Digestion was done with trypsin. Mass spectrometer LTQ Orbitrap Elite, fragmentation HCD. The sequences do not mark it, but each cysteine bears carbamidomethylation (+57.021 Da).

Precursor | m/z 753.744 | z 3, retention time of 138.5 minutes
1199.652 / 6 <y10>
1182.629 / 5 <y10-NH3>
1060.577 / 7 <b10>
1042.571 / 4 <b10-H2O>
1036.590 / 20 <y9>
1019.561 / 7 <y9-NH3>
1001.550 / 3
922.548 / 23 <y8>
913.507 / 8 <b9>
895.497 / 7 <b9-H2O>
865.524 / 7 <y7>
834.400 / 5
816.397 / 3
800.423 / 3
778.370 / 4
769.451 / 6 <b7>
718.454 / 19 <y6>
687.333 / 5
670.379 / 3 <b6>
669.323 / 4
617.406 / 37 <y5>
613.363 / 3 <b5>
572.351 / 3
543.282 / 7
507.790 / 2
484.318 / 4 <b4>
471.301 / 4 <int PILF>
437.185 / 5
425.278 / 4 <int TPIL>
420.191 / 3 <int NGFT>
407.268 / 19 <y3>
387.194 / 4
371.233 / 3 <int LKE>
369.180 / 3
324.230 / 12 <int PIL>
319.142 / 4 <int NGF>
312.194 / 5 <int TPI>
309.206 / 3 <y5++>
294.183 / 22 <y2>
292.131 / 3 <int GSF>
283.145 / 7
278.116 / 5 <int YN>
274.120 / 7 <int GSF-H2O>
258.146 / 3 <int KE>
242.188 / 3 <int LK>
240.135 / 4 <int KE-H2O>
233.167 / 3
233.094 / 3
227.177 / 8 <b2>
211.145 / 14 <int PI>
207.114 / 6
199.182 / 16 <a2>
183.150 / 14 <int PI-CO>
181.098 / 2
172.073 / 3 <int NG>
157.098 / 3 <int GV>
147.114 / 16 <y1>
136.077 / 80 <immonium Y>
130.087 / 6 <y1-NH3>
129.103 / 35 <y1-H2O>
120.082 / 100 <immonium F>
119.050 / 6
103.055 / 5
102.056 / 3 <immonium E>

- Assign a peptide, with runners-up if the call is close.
  * ILKEEGVGSFYNGFTPILFK, 99%